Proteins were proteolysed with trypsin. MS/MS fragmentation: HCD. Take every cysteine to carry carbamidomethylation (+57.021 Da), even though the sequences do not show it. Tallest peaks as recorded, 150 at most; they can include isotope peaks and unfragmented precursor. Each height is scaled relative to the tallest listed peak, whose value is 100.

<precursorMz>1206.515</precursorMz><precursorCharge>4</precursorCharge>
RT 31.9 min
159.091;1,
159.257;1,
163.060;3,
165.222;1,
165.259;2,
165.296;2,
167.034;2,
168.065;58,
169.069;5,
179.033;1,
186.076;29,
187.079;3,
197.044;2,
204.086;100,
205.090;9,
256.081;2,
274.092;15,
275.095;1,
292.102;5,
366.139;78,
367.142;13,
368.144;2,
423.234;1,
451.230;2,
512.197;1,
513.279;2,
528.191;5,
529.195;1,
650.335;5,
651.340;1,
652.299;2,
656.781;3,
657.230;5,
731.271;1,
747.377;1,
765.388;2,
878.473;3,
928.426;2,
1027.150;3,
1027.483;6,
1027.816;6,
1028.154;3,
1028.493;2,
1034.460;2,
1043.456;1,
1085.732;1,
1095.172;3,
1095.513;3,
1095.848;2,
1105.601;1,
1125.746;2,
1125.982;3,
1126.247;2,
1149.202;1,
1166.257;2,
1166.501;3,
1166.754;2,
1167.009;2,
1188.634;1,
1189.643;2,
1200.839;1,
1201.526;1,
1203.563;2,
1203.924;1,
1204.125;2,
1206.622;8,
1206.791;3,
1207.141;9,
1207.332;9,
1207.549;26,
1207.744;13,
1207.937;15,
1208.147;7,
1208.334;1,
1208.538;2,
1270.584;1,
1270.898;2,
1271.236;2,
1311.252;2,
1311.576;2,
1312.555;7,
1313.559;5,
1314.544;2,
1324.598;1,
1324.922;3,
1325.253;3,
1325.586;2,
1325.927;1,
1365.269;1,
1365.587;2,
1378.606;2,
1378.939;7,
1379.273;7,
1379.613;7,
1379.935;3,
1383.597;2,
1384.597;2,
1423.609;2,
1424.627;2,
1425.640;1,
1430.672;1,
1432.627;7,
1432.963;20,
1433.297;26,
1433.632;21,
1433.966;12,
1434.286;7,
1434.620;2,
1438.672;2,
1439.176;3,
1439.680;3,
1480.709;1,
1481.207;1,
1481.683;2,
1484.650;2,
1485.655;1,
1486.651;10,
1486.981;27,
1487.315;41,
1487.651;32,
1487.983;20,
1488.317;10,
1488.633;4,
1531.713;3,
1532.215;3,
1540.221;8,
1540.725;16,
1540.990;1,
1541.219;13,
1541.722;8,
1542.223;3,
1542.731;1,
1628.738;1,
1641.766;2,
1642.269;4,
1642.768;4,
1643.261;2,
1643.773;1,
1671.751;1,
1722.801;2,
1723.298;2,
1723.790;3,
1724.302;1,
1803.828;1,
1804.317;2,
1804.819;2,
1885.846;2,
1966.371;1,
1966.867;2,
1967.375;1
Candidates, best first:
1. AEIHGGSLINLTWTAPGDDYDHGTAHK carrying about 1947 Da of N-glycan of unsettled composition (90%)
Observed mass: 4822.031 Da
Assignments: 513.279 y5, 650.335 y6, 928.426 y8, 1043.456 y9, 1312.555 y12, 656.781 y12(2+), 1383.597 y13, 1484.650 y14, 451.230 b4, 652.299 b7, 765.388 b8, 878.473 b9, 1105.601 b11, 1365.587 y13-H2O, 1188.634 b12-H2O, 423.234 a4, 168.065 oxonium HexNAc-2H2O, 186.076 oxonium HexNAc-H2O, 204.086 oxonium HexNAc, 366.139 oxonium HexHexNAc, 528.191 oxonium Hex2HexNAc, 1027.150 Y1(3+), 1438.672 Y0(2+), 1540.221 Y1(2+), 1641.766 Y2(2+), 1722.801 Y3(2+), 1803.828 Y4(2+), 159.091 imm(W), 169.069 oxonium HexNAc-2H2O iso1, 187.079 oxonium HexNAc-H2O iso1, 205.090 oxonium HexNAc iso1, 367.142 oxonium HexHexNAc iso1, 368.144 oxonium HexHexNAc iso2, 529.195 oxonium Hex2HexNAc iso1, 651.340 y6 iso1, 1027.483 Y1(3+) iso1, 1027.816 Y1(3+) iso2, 1028.154 Y1(3+) iso3, 1189.643 b12-H2O iso1, 1313.559 y12 iso1, 1384.597 y13 iso1, 1439.176 Y0(2+) iso1, 1439.680 Y0(2+) iso2, 1485.655 y14 iso1, 1540.725 Y1(2+) iso1, 1541.219 Y1(2+) iso2, 1541.722 Y1(2+) iso3, 1642.269 Y2(2+) iso1, 1642.768 Y2(2+) iso2, 1643.261 Y2(2+) iso3, 1723.298 Y3(2+) iso1, 1723.790 Y3(2+) iso2, 1724.302 Y3(2+) iso3, 1804.317 Y4(2+) iso1, 1804.819 Y4(2+) iso2